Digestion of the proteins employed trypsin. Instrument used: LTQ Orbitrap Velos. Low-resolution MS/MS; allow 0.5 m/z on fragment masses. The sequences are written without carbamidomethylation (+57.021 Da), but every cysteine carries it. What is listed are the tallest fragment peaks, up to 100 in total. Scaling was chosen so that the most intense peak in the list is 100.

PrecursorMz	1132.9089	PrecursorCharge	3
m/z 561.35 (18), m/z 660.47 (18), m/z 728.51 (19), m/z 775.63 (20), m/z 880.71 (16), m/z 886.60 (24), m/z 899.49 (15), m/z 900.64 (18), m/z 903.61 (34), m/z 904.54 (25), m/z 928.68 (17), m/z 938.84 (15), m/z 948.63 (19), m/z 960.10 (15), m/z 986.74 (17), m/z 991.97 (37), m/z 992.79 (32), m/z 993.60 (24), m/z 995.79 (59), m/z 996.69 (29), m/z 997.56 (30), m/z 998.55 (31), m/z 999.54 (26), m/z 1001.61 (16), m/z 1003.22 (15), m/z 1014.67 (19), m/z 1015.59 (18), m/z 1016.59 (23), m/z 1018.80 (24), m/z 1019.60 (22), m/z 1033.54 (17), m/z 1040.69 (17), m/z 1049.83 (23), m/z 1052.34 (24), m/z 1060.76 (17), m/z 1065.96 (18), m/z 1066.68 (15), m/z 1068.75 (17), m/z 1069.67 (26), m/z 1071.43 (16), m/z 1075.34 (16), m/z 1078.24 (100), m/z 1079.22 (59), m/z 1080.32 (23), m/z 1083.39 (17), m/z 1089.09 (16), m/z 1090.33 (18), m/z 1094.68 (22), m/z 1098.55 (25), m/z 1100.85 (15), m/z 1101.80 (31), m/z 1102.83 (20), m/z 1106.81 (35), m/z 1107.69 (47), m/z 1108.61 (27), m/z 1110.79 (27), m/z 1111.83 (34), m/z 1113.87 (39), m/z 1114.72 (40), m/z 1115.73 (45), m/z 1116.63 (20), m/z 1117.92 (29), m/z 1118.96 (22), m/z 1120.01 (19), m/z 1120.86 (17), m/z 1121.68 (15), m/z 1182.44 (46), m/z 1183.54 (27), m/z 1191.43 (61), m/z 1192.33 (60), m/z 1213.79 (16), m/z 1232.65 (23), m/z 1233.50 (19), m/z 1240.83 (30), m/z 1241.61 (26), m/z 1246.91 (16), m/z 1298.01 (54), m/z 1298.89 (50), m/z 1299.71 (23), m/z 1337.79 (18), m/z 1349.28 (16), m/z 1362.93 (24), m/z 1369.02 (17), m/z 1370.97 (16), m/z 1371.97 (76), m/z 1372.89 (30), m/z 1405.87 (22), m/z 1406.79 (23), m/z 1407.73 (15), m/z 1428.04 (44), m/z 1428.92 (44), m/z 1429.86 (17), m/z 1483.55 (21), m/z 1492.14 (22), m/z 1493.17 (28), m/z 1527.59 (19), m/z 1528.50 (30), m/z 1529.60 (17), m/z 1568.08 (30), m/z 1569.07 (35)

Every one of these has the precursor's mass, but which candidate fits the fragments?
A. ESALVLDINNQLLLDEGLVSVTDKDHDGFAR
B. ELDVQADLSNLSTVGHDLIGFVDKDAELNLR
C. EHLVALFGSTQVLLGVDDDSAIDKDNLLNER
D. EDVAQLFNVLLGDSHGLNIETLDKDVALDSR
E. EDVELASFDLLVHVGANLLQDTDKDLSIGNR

Chosen: D (EDVAQLFNVLLGDSHGLNIETLDKDVALDSR).

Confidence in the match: 99%
Assignments:
| m/z | ion |
|---|---|
| 561.35 | y5 |
| 660.47 | y6 |
| 899.49 | b8-H2O |
| 903.61 | y8 |
| 904.54 | y8 isotope |
| 948.63 | y17++ |
| 991.97 | y18++ |
| 1016.59 | b9 |
| 1049.83 | y19++ |
| 1078.24 | y20++ |
| 1083.39 | b20++ |
| 1191.43 | y22++ |
| 1232.65 | y11 |
| 1233.50 | y11 isotope |
| 1240.83 | y23++ |
| 1298.01 | y24++ |
| 1428.04 | y26++ |
| 1527.59 | y28++ |